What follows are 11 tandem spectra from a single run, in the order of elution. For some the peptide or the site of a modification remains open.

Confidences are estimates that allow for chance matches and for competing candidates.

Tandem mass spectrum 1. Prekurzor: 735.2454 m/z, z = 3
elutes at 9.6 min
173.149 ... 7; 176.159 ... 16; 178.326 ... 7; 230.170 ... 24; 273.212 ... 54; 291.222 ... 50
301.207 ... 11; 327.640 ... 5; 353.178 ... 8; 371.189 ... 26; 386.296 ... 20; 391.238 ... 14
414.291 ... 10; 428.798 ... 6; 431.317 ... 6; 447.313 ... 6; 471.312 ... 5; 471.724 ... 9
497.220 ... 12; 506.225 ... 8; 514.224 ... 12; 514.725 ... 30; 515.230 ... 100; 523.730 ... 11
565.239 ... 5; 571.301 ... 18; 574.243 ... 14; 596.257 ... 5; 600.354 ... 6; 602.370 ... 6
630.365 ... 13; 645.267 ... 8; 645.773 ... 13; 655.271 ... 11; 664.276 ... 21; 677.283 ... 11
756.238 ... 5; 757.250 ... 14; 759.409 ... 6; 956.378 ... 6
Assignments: nothing assigned
Leading candidate: no peptide assigned
Observed mass: 2202.714 Da

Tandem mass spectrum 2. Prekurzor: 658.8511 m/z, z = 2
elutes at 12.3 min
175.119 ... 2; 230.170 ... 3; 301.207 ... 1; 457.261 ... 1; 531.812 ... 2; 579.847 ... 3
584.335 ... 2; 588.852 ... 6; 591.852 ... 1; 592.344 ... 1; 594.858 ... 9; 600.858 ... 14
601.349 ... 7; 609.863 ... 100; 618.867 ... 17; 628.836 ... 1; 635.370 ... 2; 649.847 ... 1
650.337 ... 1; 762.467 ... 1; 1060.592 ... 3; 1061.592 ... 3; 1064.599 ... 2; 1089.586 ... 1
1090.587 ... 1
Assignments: y1+ = 175.119, cleaved tag = 230.170, b1+ = 301.207, b3-H3PO4+ = 457.261, p-H3PO4++ = 609.863, p-H2O++ = 649.847, p-NH3++ = 650.337, y4+ = 762.467
Leading candidate: (+229.16)-ASS(+79.97)ETK(+229.16)R (very weak, 25%); or (+229.16)-AS(+79.97)SETK(+229.16)R (very weak, 20%)
Observed mass: 1315.688 Da

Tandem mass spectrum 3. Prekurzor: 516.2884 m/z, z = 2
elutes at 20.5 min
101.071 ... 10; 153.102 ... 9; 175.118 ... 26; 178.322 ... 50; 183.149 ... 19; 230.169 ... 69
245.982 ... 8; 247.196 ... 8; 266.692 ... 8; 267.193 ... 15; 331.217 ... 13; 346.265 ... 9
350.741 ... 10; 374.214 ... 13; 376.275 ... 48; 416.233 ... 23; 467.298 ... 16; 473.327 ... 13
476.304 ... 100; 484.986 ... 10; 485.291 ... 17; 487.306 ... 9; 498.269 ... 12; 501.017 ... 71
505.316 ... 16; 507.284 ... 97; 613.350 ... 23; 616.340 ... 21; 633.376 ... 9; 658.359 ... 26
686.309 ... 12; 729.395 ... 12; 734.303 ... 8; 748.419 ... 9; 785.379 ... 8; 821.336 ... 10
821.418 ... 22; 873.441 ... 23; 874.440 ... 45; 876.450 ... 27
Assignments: imm. Q = 101.071, y1+ = 175.118, cleaved tag = 230.169, y3+ = 374.214, b2+ = 416.233, p-H2O++ = 507.284, y5+ = 616.340, b4+ = 658.359, b5+ = 729.395
Leading candidate: (+229.16)-ADLEAQR (weak, 50%)
Observed mass: 1030.562 Da

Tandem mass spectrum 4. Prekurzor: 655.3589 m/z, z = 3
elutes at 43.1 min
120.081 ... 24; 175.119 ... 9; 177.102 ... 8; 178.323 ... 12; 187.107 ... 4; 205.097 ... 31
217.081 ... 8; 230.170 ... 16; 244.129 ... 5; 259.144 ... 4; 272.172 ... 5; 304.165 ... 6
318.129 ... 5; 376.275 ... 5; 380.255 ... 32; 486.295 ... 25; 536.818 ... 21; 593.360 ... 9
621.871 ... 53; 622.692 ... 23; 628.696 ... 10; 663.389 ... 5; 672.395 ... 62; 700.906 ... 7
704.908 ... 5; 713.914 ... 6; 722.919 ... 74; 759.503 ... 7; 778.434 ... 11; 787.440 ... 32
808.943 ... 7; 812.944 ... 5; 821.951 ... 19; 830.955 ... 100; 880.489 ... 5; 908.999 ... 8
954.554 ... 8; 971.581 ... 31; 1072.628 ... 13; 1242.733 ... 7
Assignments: y1+ = 175.119, cleaved tag = 230.170, y2+ = 272.172, b5++ = 486.295, b6++ = 536.818, b7++ = 593.360, b8++ = 621.871, b9-H2O++ = 663.389, b9++ = 672.395, b5-NH3+ = 954.554, b5+ = 971.581, b6+ = 1072.628, b8+ = 1242.733
Leading candidate: (+229.16)-TDPAK(+229.16)TLGTSLC(+45.99)PR (weak, 55%)
Observed mass: 1963.055 Da

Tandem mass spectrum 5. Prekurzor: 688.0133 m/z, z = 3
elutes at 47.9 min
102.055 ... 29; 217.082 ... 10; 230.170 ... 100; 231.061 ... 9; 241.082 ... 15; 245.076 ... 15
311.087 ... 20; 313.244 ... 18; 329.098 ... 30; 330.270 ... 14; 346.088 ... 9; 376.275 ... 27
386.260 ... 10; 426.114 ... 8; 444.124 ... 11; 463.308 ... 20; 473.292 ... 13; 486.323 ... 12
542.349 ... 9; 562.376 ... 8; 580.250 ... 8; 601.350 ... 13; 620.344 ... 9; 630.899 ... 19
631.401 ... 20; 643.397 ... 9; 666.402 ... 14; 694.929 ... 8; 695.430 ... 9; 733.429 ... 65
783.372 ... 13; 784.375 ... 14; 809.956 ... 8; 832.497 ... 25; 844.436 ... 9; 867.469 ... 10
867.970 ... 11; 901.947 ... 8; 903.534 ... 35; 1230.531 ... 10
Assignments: nothing assigned
Leading candidate: not identified
Observed mass: 2061.018 Da

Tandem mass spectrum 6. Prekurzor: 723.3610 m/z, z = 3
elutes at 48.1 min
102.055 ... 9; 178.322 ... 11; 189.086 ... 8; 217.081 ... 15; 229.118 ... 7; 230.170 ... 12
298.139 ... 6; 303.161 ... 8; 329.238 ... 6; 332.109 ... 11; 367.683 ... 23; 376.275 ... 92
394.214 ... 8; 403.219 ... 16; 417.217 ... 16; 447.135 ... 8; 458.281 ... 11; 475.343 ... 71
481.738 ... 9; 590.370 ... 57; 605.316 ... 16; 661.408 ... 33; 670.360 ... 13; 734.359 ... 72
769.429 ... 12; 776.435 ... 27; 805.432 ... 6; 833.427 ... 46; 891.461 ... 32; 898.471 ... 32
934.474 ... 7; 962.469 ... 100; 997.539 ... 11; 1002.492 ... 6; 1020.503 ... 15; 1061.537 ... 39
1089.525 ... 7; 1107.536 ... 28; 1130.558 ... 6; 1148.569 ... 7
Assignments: imm. E = 102.055, int(SE-CO) = 189.086, int(SE) = 217.081, int(EV) = 229.118, cleaved tag = 230.170, b1+ = 329.238, int(SED) = 332.109, y1+ = 376.275, int(SEDD) = 447.135, b2+ = 458.281, y2+ = 475.343, b3+ = 605.316, b4-CH4SO+ = 670.360, b4+ = 734.359, b5-CH4SO+ = 769.429, a5+ = 805.432, b5+ = 833.427, b6-CH4SO+ = 898.471, a6+ = 934.474, b6+ = 962.469, b7-CH4SO+ = 997.539, y7-NH3+ = 1002.492, b7+ = 1061.537, y8-NH3+ = 1089.525, b8-H2O+ = 1130.558, b8+ = 1148.569
Leading candidate: (+229.16)-VEM(+15.99)EVEVSEDDANVK(+229.16) selected as M+1 (strong, 90%)
Backbone bonds with an ion: 10 of 14
Observed mass: 2167.061 Da (M+1 peak)

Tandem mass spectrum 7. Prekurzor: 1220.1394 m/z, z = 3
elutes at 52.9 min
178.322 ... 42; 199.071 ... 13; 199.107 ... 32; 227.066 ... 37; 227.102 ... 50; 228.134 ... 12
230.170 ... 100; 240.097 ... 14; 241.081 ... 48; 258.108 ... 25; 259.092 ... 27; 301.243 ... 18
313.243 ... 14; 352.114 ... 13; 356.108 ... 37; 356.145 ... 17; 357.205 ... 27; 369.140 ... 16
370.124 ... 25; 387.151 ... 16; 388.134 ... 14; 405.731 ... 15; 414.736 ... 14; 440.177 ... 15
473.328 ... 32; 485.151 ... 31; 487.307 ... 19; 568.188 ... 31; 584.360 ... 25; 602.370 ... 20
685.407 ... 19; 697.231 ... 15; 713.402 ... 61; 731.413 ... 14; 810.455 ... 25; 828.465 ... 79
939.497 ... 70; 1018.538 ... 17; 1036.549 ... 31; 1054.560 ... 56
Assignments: nothing assigned
Leading candidate: no confident match
Observed mass: 3657.396 Da

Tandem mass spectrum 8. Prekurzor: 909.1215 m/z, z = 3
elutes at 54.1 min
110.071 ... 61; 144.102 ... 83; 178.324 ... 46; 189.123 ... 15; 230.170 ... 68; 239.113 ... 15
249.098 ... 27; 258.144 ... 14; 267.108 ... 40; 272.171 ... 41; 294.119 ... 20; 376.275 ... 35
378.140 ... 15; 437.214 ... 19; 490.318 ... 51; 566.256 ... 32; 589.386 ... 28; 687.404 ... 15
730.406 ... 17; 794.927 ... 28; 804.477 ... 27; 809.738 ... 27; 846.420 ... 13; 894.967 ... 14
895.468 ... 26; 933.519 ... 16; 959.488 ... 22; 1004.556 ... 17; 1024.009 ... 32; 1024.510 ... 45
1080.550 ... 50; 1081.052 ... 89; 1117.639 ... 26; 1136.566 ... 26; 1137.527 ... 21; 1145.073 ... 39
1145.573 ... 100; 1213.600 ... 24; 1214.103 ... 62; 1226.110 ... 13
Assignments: nothing assigned
Leading candidate: unidentified
Observed mass: 2724.343 Da

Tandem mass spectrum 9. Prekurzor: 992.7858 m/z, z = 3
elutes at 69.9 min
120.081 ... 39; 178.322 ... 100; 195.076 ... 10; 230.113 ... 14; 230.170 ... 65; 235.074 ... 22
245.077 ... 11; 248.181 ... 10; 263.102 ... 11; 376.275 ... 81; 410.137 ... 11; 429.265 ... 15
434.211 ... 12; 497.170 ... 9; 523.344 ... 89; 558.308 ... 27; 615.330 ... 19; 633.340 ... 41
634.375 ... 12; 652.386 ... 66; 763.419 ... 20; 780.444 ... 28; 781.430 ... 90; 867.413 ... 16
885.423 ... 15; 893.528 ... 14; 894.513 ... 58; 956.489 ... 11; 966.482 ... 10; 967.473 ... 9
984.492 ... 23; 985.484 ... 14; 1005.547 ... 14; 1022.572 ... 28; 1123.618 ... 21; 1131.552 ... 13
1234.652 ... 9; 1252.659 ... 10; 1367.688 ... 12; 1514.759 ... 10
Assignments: nothing assigned
Leading candidate: unidentified
Observed mass: 2975.336 Da

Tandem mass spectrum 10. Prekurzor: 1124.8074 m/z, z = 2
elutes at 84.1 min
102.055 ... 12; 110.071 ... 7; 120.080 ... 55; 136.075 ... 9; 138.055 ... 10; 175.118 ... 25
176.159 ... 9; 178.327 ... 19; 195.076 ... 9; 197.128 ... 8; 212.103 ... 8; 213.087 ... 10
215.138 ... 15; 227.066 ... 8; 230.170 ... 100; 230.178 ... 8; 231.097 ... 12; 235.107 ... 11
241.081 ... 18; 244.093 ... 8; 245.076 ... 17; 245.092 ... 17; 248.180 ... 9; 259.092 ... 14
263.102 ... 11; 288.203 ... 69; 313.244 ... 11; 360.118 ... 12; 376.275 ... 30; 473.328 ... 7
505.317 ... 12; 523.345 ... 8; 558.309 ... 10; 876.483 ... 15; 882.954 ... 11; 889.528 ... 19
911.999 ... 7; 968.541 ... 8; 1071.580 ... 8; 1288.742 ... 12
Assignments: nothing assigned
Leading candidate: unidentified
Observed mass: 2247.600 Da

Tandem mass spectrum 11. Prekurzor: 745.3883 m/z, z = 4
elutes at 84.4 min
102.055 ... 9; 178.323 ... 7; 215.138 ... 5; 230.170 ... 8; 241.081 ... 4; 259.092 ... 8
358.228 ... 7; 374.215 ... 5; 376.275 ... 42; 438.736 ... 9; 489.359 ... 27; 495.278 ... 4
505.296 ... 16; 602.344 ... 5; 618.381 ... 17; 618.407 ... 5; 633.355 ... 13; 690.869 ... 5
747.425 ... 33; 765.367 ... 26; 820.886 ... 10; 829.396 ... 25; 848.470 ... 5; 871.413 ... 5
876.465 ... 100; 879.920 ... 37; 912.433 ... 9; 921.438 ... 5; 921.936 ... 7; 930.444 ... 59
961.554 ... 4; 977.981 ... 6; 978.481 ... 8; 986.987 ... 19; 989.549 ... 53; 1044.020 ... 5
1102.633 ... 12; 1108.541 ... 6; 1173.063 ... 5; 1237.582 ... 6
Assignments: nothing assigned
Leading candidate: not identified
Observed mass: 2977.524 Da

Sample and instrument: Biological source: Mus musculus. The study asks how the natural compound Corylin delays aging in mice, using proteome, phosphoproteome and lysine acetylome profiling of quadriceps, kidney and liver from male and female mice. Young, aged, and aged Corylin-treated mice are compared, with samples multiplexed by TMT 10-plex labeling alongside a pooled reference channel. These runs are the phosphoproteome part. Sample details: strain: C57BL/6J; material: quadriceps muscle; extract: TiO2 phosphopeptide enrichment (acetyl-lysine flow-through); sex: female; mixed groups: young, aged, aged + Corylin, pooled reference. Protease for the digest: trypsin. The instrument used was Orbitrap Fusion Lumos.